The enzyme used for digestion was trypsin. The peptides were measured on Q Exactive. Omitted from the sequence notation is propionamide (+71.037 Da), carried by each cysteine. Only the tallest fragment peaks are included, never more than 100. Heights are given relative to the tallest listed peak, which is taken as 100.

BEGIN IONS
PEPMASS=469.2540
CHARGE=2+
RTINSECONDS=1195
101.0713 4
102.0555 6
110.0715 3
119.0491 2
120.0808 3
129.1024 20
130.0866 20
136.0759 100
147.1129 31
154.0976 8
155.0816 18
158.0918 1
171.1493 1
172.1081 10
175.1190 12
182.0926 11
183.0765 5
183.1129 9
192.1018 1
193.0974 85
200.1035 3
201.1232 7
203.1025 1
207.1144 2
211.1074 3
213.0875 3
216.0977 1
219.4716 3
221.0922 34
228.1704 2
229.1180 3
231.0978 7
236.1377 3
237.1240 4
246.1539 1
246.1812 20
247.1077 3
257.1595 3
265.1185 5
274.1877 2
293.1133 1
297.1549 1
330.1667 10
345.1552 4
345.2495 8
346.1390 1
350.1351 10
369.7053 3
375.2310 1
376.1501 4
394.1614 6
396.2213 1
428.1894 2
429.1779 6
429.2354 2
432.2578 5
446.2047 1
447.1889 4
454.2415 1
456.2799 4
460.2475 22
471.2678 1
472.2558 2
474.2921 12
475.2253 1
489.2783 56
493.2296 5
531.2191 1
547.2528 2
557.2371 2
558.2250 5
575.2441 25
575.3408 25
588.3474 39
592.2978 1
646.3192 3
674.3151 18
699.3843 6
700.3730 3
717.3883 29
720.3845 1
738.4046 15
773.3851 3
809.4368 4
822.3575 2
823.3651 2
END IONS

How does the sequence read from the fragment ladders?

The neutral mass is 936.493 Da for the 2+ precursor at m/z 469.2540.

y ions in order from the C-terminus, measured from water plus a proton (19.018):
y1 147.1129: +128.0951 = K
y2 246.1812: +99.0683 = V
y3 345.2495: +99.0683 = V
y4 474.2921: +129.0426 = E
y5 575.3408: +101.0487 = T
y6 738.4046: +163.0638 = Y
y7 809.4368: +71.0322 = A
Subtract the last y ion from the whole peptide (MH+): 128.06 = Q

The matching peptide is QAYTEVVK; 936.492 Da is its calculated mass.

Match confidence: secure
Identified fragments:
136.0759 → imm Y
147.1129 → y1
575.3408 → y5
575.2441 → b5-H2O
460.2475 → prec-H2O++
129.1024 → y1-H2O
246.1812 → y2
130.0866 → y1-NH3
674.3151 → b6-H2O
738.4046 → y6
474.2921 → y4
182.0926 → b2-H2O
330.1667 → internal-TEV
172.1081 → a2
345.2495 → y3
231.0978 → internal-TE
201.1232 → internal-EV-CO
102.0555 → imm E
394.1614 → internal-YTE
183.0765 → b2-NH3
493.2296 → internal-YTEV
265.1185 → internal-YT
376.1501 → internal-YTE-H2O
101.0713 → a1
237.1240 → internal-YT-CO
345.1552 → b3-H2O
447.1889 → b4-NH3
809.4368 → y7
456.2799 → y4-H2O
229.1180 → internal-EV
247.1077 → internal-YT-H2O
773.3851 → b7-H2O
200.1035 → b2
211.1074 → internal-EV-H2O
213.0875 → internal-TE-H2O
369.7053 → y6++
228.1704 → y2-H2O
429.2354 → internal-TEVV
396.2213 → y7-H2O++
203.1025 → internal-TE-CO
346.1390 → b3-NH3
446.2047 → b4-H2O
Likely co-fragmented peptide: GYEVGGTVR, charge 2, m/z 469.24; its peaks: y1 175.1190, b2 221.0922, y2 274.1877, b3 350.1351, y4 432.2578, y5 489.2783, y6 588.3474, y7 717.3883